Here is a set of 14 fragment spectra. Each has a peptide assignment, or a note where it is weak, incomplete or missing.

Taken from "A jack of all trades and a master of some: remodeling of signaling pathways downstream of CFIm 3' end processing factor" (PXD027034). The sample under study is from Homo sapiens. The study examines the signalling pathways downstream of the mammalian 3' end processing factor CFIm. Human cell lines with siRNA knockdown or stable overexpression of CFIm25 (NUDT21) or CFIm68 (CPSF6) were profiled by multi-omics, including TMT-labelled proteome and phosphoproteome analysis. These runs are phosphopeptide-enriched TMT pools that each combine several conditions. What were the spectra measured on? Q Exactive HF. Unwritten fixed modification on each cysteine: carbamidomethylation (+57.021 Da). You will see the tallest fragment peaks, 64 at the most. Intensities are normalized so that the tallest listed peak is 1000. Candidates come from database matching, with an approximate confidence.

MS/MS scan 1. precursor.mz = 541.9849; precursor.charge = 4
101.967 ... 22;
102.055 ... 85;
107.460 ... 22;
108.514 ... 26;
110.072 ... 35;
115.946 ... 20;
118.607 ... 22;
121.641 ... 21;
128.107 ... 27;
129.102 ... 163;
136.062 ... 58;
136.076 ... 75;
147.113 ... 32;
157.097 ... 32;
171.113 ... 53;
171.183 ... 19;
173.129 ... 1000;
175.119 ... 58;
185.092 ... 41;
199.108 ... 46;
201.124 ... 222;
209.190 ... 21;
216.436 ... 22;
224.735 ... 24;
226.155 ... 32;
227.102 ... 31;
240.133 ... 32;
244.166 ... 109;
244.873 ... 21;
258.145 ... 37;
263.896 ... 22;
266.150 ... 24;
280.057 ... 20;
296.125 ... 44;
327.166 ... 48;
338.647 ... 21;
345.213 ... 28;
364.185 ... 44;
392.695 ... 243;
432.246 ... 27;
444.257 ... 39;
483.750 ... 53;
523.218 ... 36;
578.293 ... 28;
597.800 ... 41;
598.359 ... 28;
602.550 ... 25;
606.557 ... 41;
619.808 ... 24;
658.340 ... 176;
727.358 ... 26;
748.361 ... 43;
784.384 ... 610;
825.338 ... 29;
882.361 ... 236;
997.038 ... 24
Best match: no reliable match
Measured neutral mass: 2163.910 Da

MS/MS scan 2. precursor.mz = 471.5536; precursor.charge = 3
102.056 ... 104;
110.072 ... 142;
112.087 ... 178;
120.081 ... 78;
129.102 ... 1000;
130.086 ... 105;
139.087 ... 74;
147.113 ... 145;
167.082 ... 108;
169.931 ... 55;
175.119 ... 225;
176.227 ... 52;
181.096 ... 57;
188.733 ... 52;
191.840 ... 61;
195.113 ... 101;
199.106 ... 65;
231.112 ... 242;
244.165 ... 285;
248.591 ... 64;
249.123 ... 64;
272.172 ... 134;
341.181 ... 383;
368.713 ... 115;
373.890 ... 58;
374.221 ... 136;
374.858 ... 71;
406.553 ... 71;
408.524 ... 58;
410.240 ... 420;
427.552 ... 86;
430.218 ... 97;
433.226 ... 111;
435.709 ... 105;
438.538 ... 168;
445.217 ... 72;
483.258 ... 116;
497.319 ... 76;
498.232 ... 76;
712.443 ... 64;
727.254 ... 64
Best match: no peptide assigned
Measured neutral mass: 1411.639 Da

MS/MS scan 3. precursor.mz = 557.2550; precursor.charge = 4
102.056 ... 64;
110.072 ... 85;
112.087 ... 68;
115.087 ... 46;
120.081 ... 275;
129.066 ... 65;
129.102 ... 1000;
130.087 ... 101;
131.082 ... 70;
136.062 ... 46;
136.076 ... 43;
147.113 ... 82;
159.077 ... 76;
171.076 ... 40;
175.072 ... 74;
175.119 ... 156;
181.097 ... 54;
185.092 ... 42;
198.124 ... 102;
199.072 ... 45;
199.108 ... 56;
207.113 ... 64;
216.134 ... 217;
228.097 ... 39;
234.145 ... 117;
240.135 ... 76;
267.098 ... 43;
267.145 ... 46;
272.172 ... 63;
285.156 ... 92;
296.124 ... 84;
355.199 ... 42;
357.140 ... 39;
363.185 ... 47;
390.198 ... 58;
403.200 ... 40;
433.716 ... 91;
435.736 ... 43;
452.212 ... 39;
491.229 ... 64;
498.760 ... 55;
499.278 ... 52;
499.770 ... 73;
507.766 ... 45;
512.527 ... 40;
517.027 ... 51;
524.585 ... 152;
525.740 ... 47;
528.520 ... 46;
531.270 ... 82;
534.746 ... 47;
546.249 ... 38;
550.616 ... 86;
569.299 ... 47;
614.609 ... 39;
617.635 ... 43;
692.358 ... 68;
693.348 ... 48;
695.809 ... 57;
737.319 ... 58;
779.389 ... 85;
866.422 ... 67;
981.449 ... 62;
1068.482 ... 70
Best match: unidentified
Measured neutral mass: 2224.991 Da

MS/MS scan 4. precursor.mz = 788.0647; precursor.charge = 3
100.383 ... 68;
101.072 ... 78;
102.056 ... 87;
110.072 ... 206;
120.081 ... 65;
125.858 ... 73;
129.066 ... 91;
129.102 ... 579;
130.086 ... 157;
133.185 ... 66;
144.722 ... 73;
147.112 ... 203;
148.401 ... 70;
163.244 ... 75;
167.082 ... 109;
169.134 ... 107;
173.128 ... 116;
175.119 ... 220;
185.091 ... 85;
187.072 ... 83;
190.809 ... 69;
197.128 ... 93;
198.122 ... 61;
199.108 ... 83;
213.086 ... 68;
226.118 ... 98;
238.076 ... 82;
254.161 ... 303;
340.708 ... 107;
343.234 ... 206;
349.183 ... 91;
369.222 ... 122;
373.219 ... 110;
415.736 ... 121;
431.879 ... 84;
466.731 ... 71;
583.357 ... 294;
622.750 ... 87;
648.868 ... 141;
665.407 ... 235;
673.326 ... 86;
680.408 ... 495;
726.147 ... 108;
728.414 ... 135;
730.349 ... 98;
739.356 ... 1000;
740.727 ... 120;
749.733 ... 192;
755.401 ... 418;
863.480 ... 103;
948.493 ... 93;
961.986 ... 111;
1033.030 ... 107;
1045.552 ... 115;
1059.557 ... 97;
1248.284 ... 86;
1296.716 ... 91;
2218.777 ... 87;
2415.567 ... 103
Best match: none found
Measured neutral mass: 2361.172 Da

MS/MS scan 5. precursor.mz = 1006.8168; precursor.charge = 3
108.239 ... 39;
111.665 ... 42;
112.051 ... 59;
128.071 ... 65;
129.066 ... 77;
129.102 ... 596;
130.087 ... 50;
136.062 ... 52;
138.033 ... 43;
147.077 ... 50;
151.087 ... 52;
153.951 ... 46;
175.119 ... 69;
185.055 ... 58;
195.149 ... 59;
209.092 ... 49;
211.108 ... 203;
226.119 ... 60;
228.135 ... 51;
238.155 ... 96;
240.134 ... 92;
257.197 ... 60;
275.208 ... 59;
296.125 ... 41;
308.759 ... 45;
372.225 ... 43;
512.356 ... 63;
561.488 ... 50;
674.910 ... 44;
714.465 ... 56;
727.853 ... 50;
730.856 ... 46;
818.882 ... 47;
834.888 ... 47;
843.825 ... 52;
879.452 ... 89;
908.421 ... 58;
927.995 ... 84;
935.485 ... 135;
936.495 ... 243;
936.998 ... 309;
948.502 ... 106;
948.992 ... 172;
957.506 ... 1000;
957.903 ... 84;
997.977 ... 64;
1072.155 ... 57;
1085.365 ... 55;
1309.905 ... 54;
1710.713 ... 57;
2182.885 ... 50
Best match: no peptide assigned
Measured neutral mass: 3017.429 Da

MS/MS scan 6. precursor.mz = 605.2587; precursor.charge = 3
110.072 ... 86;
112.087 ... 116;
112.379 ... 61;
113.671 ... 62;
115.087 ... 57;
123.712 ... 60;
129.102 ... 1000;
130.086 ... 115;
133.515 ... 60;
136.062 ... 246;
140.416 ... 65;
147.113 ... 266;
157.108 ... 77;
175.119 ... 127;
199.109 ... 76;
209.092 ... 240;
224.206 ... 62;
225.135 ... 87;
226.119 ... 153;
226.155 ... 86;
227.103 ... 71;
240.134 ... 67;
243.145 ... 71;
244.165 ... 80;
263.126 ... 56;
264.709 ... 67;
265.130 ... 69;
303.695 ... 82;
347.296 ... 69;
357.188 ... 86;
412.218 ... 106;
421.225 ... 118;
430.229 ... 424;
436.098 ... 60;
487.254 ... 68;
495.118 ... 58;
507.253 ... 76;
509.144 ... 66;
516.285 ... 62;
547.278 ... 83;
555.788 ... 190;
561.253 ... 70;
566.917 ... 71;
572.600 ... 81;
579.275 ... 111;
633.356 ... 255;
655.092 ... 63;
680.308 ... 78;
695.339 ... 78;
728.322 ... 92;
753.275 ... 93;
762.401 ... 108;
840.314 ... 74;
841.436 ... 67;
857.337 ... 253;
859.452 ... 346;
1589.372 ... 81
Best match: NKNSDGGS[Phospho]DPETQKEK
Estimated probability: 85%
Other contenders: NKNS[Phospho]DGGSDPETQKEK - 10%
Same sequence; the site is what is uncertain.
Formula: C68H113N22O34P
Cleavages seen: 6 of 15
Measured neutral mass: 1812.754 Da
Peak labels (best match):
y1-H2O 129.10
y1-NH3 130.09
y1 147.11
b2-H2O 225.14
b2-NH3 226.12
b2 243.15
b3 357.19
y7-H2O 2+ 421.23
y7 2+ 430.23
int ETQK 487.25
precursor-H3PO4 3+ 572.60
y11-H3PO4 2+ 579.28
y5 633.36
y13-H3PO4 2+ 680.31
y6 762.40
y7-H2O 841.44
b9-H3PO4 857.34
y7 859.45

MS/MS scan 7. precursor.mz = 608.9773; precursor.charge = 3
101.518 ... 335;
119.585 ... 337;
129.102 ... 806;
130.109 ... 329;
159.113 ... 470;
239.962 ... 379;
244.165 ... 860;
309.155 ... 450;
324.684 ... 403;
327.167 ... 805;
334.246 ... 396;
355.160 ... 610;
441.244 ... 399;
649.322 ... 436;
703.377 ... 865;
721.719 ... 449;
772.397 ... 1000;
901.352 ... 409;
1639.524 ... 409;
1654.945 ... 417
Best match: unknown
Measured neutral mass: 1823.910 Da

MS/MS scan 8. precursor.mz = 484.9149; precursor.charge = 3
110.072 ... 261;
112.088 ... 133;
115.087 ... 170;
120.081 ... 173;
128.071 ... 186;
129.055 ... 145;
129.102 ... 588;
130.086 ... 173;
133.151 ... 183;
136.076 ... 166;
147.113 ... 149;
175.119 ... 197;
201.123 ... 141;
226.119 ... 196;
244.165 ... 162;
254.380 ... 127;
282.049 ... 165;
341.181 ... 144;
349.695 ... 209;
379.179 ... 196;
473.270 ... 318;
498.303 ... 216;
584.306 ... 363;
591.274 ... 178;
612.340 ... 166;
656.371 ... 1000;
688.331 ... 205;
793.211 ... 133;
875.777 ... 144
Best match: no confident match
Measured neutral mass: 1451.723 Da

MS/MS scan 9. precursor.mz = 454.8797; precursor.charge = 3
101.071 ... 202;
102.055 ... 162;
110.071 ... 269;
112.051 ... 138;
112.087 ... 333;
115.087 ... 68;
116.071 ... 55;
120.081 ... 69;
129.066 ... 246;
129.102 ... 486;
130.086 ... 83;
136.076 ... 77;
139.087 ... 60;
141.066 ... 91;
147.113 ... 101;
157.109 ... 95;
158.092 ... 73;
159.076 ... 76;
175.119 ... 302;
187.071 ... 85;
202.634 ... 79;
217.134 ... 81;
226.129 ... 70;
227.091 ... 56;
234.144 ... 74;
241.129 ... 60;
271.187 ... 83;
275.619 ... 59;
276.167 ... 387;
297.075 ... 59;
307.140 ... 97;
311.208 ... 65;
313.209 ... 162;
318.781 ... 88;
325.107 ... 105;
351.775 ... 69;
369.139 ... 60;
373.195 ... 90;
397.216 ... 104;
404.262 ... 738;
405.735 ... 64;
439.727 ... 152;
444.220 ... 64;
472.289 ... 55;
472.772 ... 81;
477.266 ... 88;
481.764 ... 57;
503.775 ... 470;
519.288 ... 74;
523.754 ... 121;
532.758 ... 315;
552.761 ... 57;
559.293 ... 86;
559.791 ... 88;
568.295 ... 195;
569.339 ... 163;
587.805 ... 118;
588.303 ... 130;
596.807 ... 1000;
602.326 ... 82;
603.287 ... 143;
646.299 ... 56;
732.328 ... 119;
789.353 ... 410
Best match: not identified
Measured neutral mass: 1361.617 Da

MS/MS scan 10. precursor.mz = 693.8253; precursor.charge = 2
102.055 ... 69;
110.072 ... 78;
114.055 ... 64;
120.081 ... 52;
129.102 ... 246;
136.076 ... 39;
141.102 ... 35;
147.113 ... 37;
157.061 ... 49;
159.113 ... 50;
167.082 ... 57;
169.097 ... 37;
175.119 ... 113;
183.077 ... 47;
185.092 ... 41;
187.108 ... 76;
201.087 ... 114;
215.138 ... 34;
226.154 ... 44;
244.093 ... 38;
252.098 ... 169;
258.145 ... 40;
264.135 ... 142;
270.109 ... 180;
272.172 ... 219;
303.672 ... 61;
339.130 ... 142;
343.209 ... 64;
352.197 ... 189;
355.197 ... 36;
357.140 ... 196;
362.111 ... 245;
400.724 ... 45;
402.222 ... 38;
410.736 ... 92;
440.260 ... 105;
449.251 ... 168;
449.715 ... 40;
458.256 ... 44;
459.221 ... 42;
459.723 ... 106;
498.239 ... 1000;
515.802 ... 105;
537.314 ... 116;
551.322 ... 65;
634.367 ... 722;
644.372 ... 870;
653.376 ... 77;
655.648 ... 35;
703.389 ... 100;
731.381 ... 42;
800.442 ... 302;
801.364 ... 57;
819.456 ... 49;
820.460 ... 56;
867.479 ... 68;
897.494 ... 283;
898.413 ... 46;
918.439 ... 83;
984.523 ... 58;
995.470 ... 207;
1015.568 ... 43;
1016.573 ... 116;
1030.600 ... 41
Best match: no reliable match
Measured neutral mass: 1385.636 Da

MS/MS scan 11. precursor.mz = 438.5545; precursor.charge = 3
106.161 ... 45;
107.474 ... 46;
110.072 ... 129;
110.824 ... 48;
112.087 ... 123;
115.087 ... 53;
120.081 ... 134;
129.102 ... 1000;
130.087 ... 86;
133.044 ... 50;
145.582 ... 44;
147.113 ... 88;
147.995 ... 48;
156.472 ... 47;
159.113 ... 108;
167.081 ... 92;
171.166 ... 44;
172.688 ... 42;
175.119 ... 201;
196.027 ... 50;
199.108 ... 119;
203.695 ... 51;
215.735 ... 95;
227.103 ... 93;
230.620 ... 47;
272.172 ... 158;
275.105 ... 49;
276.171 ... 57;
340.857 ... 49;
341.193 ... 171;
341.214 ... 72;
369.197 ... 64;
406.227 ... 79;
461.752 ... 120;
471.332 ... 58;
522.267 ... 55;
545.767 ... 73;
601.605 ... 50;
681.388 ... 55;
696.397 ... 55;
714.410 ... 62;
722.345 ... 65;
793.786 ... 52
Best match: unidentified
Measured neutral mass: 1312.642 Da

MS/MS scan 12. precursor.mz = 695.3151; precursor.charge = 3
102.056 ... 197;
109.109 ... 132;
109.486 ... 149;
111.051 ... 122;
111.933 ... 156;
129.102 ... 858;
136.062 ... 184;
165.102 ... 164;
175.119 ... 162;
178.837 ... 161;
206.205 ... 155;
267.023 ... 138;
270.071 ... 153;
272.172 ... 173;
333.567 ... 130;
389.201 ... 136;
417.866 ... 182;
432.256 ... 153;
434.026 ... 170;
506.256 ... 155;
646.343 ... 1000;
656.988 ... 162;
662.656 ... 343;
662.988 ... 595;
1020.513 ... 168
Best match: unidentified
Measured neutral mass: 2082.923 Da

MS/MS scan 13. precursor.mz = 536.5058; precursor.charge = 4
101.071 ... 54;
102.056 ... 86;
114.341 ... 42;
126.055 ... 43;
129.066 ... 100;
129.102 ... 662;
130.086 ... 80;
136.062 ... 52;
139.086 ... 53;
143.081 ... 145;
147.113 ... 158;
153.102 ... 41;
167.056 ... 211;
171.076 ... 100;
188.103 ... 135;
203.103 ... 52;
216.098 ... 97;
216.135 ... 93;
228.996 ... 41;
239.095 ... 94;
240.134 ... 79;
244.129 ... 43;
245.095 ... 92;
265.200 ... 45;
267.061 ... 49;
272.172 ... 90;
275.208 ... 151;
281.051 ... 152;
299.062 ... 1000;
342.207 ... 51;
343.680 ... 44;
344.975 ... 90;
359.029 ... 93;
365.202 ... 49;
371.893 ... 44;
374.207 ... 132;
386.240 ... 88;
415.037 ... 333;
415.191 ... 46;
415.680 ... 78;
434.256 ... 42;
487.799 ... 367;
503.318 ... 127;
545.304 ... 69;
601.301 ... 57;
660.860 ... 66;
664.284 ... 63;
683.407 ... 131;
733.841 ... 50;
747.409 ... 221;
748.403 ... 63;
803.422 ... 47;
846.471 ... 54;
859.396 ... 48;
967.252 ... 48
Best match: unknown
Measured neutral mass: 2141.994 Da

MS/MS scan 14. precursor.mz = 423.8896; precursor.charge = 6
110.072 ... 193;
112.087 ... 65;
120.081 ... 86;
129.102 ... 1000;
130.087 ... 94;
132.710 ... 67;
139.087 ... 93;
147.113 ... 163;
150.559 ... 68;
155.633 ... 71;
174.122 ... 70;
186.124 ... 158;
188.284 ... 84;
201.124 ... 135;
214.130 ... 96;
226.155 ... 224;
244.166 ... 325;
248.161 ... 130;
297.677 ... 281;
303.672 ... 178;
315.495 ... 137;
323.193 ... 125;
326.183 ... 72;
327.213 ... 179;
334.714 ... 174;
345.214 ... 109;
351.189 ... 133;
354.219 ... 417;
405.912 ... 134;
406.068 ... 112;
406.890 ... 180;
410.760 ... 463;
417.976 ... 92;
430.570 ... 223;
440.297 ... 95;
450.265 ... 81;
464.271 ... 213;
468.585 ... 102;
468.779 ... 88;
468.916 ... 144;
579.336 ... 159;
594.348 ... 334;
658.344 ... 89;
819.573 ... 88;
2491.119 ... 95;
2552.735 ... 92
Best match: not identified
Measured neutral mass: 2537.294 Da